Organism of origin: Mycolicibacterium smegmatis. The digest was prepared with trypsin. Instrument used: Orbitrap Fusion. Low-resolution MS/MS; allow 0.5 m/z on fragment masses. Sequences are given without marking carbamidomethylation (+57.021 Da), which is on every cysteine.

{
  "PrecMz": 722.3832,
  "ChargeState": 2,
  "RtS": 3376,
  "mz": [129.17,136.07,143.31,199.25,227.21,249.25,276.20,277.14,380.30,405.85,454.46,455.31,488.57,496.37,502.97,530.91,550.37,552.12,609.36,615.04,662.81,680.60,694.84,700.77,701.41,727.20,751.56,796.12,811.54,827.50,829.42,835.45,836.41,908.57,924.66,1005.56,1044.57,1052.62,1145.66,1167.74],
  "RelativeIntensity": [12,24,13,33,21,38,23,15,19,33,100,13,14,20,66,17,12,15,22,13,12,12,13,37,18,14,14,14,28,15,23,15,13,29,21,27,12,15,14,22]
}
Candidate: YLDQDTVIAHLR (90%)
Modified residues: none | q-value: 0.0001 | Protein: Amidohydrolase 3 (MSMEI_3771, I7GCB4) | Position in protein: 291-302 | Species: Mycolicibacterium smegmatis | Measured neutral mass: 1442.752 Da
Peak identities: a2 (249.25); y4 (496.37); y5 (609.36); b7 (835.45); y8 (924.66); y9 (1052.62); y10 (1167.74)